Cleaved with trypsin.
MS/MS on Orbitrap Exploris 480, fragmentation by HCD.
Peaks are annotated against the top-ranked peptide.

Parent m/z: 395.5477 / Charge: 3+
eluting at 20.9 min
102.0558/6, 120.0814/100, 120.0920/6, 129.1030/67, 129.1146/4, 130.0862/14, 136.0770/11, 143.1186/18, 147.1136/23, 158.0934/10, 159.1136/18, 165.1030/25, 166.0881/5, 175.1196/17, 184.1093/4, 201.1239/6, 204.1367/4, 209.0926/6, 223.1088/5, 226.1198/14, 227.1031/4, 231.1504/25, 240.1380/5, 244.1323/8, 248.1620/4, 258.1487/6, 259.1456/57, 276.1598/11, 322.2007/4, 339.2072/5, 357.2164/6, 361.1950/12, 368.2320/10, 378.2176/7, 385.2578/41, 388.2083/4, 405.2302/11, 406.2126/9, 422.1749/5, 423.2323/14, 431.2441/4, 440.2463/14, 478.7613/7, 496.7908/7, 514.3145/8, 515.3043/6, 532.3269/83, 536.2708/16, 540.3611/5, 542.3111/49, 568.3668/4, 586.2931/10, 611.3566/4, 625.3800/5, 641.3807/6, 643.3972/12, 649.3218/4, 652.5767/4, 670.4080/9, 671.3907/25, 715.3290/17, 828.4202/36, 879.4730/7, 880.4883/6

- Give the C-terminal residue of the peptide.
  That is lysine (K).

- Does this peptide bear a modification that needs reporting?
  None.

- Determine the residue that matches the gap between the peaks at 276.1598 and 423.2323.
  The difference is 147.0725, which corresponds to phenylalanine (F), residue mass 147.0684.

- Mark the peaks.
  y1 +K = 147.1136; y2 +E = 276.1598; y3 +F = 423.2323; y4 +Y = 586.2931; y5 +E = 715.3290; y6 +L = 828.4202; y7^2 +K = 478.7613; y8^2 +D = 536.2708; b3 +LDK = 357.2164; y1-H2O = 129.1030; y1-NH3 = 130.0862; y2-H2O = 258.1487; b3-H2O = 339.2072; a2 = 201.1239; E immonium = 102.0558; F immonium = 120.0814; Y immonium = 136.0770

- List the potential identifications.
  LDKLEYFEK (prob. 0.99)

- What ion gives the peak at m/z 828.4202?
  The peak at m/z 828.4202 comes from y6, that is, the last 6 residues (LEYFEK), charge 1+.

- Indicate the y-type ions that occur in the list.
  y1, y2, y3, y4, y5, y6, y7 and y8.

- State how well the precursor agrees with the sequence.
  The error is +7.4 ppm, given a calculated m/z of 395.5448.